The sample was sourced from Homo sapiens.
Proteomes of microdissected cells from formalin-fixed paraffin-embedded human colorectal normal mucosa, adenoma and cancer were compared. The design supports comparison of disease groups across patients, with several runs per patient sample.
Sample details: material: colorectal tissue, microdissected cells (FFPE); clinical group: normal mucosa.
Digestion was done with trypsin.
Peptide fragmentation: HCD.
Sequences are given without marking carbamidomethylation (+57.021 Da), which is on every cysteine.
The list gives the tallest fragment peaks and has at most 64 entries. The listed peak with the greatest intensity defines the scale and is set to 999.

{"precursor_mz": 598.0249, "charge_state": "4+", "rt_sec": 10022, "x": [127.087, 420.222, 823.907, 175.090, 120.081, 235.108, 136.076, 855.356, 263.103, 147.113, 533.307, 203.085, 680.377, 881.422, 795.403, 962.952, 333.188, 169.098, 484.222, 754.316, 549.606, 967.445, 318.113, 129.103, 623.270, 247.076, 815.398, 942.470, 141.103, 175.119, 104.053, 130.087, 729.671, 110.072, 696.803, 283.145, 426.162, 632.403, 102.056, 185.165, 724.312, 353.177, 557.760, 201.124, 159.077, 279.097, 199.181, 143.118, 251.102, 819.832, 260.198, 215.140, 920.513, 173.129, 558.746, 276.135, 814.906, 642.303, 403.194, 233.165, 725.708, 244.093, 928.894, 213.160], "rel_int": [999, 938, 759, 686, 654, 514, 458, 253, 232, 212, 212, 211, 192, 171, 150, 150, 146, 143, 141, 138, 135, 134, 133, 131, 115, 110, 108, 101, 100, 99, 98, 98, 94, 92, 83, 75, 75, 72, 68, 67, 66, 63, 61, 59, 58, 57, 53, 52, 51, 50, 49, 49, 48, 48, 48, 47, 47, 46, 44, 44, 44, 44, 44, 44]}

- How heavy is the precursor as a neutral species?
  With 1.00728 as the proton mass, (m/z − 1.00728) × 4 = 2388.070 Da.

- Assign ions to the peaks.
  175.119: y1
333.188: y3
420.222: y4
533.307: y5
680.377: y6
795.403: y7
942.470: y8
823.907: y14++
549.606: y14+++
881.422: y15++
962.952: y16++
642.303: y16+++
729.671: y18+++
203.085: b2
318.113: b3
724.312: b12++
855.356: b14++
928.894: b15++
403.194: y4-NH3
814.906: y14-H2O++
815.398: y14-NH3++
175.090: a2
141.103: internal PA-CO
159.077: internal GT
169.098: internal PA
173.129: internal IS-CO
201.124: internal IS
235.108: internal DF-CO
244.093: internal NE
247.076: internal MD
251.102: internal YD-CO
263.103: internal DF
279.097: internal YD
102.056: E immonium
104.053: M immonium
110.072: H immonium
120.081: F immonium
136.076: Y immonium

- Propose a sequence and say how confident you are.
  - AMDFYDPARHNEFDFISGTR: almost certain, 99%

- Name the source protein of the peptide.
  Bifunctional 3'-phosphoadenosine 5'-phosphosulfate synthase 2 (PAPSS2, O95340), residues 561 to 580.